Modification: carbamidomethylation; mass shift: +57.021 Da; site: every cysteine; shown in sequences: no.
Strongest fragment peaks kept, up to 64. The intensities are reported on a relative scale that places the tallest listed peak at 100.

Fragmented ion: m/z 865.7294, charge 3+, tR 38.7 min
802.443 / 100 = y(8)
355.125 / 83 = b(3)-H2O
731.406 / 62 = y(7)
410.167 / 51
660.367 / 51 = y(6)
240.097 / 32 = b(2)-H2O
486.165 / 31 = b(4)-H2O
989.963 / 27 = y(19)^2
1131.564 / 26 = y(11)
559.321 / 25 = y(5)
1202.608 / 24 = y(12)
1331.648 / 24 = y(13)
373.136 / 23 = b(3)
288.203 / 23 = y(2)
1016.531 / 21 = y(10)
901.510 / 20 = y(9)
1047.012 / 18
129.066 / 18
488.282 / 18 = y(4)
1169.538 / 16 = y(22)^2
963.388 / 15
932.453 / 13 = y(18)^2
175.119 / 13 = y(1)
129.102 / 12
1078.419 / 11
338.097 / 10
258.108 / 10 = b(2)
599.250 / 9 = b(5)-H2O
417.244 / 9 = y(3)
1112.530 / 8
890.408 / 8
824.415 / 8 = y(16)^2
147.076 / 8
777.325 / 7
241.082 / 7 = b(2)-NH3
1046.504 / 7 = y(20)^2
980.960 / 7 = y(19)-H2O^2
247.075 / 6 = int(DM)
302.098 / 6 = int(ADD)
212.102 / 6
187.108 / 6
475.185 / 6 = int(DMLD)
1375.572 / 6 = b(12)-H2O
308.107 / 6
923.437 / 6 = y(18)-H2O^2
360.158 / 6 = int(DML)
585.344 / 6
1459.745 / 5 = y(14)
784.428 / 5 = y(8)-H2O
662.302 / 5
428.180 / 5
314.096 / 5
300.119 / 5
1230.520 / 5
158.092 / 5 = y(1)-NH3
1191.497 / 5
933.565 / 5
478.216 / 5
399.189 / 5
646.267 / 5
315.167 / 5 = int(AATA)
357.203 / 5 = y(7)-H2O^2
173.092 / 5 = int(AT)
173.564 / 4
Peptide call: EQDMLDSETSKEADDVAATAAELR (99%)
Theoretical neutral mass: 2594.1654 Da
Error: +0.4 ppm
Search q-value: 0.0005
Precursor neutral mass: 2594.166 Da

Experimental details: Proteins were cut into peptides with trypsin. Which instrument? Orbitrap Fusion.